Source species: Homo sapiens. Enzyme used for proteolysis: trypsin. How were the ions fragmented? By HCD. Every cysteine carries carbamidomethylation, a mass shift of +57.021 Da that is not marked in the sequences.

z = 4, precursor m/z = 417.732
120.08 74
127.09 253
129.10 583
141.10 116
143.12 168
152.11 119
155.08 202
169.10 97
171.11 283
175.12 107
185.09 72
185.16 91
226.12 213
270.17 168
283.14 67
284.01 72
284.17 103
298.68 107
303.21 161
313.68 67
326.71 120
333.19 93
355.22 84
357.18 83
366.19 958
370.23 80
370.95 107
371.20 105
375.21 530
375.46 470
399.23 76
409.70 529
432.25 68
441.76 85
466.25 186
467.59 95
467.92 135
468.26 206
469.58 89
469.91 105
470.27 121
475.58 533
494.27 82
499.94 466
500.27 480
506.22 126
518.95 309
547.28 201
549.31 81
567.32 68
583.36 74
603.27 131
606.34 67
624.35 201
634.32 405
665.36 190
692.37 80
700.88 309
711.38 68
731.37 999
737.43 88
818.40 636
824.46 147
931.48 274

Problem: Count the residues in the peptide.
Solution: The peptide is 16 residues long.

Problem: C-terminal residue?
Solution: K, that is, lysine.

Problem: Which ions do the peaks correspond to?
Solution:
303.21 y2 +RK
152.11 y2++
547.28 y4 +ED
634.32 y5 +S
731.37 y6 +P
366.19 y6++
818.40 y7 +S
409.70 y7++
931.48 y8 +I
466.25 y8++
665.36 y12++
700.88 y13++ +A
467.59 y13+++
499.94 y14+++ +P
375.21 y14++++
518.95 y15+++ +G
171.11 b2 +LG
737.43 b8
129.10 y1-H2O
357.18 y6-H2O++
692.37 y13-NH3++
143.12 a2
127.09 int. GP-CO
141.10 int. PA-CO
155.08 int. GP
169.10 int. PA
185.09 int. SP
226.12 int. GPA
283.14 int. GPAG
371.20 int. AGNK
399.23 int. GNKV
468.26 int. PAGNK
567.32 int. PAGNKV
375.46 y14++++ iso1
467.92 y13+++ iso1
500.27 y14+++ iso1

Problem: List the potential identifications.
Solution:
1. LGPAGNKVISPSEDRK: 99%